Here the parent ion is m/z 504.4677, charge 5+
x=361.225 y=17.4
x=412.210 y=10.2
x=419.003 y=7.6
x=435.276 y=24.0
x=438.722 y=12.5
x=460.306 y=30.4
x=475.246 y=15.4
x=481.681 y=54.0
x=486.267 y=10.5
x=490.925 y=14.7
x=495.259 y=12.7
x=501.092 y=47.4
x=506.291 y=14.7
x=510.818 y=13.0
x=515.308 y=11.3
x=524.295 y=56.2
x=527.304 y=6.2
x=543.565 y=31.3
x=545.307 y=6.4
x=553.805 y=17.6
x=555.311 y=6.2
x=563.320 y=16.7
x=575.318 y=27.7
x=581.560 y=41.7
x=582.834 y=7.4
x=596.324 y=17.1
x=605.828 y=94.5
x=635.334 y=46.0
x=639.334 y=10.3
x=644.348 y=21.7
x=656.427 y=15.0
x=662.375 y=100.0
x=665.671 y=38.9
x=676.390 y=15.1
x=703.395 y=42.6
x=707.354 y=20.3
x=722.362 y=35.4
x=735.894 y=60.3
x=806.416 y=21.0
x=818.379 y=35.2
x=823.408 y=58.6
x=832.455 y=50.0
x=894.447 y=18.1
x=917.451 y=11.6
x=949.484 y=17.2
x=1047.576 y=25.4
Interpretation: IEAPIHSSNVM[+15.9949]LYSKEKDVVSR (prob. 0.90)
Elemental formula: C109H180N30O36S; Cleavages seen: 9 of 21; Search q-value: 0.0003; Measured neutral mass: 2517.302 Da; Residues the ladder does not order: I1-I5, H6-N9, S14-K15, E16-K17, D18-V19, V20-R22
Annotation:
mz,ion
361.23,y3
475.25,b9^2+
490.93,y12^3+
506.29,b5-H2O
524.30,y9^2+
575.32,y5
605.83,y10^2+
662.38,y11^2+
665.67,y17^3+
735.89,y12^2+
832.46,y7
949.48,b9
1047.58,y9

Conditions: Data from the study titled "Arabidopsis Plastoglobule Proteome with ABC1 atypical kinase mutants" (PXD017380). The origin of the sample is Arabidopsis thaliana. The sample: strain: Col-0; time: 2.5 weeks growth; medium: soil, 16 hour photoperiod. enzyme=trypsin. Spectra from Q Exactive.